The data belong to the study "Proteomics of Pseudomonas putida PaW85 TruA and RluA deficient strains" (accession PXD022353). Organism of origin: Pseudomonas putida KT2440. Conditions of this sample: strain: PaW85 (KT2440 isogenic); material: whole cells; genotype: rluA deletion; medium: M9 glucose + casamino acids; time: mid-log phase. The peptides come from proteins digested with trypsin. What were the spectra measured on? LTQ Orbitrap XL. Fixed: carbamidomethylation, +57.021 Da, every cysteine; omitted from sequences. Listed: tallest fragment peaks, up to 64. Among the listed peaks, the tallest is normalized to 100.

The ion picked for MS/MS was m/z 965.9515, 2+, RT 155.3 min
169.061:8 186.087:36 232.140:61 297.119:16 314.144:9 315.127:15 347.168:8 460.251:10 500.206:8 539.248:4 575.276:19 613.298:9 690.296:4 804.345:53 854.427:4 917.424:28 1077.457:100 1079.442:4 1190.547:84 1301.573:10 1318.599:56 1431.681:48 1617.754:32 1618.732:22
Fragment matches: y2 +GR (232.140); y3 +D (347.168); y4 +L (460.251); y5 +D (575.276); y6 +D (690.296); y7 +N (804.345); y8 +I (917.424); y9 +C (1077.457); y10 +L (1190.547); y11 +Q (1318.599); y12 +L (1431.681); y14 +GE (1617.754); b2 +GQ (186.087); b3 +Q (314.144); b5 +GE (500.206); b6 +L (613.298); b8 +QL (854.427); y11-NH3 (1301.573); b2-NH3 (169.061); b3-NH3 (297.119); internal-QGE (315.127)
Top hit: GQQGELQLCINDDLDGR - near certain
Monoisotopic mass: 1929.8851 Da | Bond coverage: 13 of 16 | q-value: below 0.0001 | Protein's organism: Pseudomonas putida | Measured neutral mass: 1929.888 Da | Residues whose order the peaks leave open: G1-Q2, G4-E5, G16-R17